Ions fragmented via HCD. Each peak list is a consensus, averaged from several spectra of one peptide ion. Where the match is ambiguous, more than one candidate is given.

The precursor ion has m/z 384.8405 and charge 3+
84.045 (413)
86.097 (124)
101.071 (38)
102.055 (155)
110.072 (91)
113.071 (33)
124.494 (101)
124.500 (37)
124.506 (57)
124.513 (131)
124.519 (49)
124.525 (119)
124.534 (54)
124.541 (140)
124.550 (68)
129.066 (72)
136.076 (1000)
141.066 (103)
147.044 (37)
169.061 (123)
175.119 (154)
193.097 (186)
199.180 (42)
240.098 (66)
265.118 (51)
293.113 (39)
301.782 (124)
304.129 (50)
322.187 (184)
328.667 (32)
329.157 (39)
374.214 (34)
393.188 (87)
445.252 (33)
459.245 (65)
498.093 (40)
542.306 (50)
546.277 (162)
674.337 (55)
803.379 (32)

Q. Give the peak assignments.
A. 84.045 immonium E-H2O | 101.071 immonium Q | 102.055 a1 | 110.072 immonium H | 136.076 immonium Y | 169.061 b2-H2O | 175.119 y1 | 265.118 internal YE-CO | 293.113 internal YE | 322.187 y2 | 328.667 y5-H2O++ | 329.157 y5-NH3++ | 393.188 y6-H2O++ | 459.245 y3 | 546.277 y4 | 674.337 y5 | 803.379 y6

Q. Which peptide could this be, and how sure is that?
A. EGYEQSHFR
Assignment confidence: 0.99

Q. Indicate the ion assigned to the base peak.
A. m/z 136.076 is identified as immonium Y, representing the immonium ion of tyrosine.